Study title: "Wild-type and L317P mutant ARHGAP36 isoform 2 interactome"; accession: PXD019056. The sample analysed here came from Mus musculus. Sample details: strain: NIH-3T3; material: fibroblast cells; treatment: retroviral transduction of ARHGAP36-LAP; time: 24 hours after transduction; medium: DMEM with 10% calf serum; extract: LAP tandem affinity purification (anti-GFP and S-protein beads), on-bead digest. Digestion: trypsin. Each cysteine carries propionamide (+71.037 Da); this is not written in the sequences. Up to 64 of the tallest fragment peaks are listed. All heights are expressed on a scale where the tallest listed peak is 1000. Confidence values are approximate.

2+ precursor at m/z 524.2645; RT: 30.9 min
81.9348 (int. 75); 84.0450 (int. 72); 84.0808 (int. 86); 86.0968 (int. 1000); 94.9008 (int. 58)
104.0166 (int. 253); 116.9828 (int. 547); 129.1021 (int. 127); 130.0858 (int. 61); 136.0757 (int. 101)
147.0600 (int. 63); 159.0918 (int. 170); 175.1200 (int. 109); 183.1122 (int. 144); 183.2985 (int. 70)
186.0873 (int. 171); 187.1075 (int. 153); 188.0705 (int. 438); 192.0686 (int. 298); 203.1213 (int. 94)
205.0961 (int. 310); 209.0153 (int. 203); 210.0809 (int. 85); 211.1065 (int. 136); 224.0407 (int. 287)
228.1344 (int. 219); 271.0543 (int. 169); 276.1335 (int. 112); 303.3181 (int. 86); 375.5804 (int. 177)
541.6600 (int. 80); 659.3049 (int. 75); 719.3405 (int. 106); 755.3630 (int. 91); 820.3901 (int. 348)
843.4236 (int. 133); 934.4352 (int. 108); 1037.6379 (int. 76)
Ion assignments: 84.0450 is imm. E-H2O, 86.0968 is imm. L/I, 159.0918 is imm. W, 205.0961 is y1, 211.1065 is b2-NH3, 228.1344 is b2, 276.1335 is y2, 719.3405 is y6, 755.3630 is b7-NH3, 820.3901 is y7, 843.4236 is b8, 934.4352 is y8
Putative peptide: LNTGRTEAW (confidence 99%)
PTMs: none; Mass error: -0.1 ppm; Cleavages seen: 5 of 8; From protein: Advanced glycosylation end product-specific receptor (Ager, Q62151); Residues: 53-61; Organism: Mus musculus; Order taken from the database: G4-E7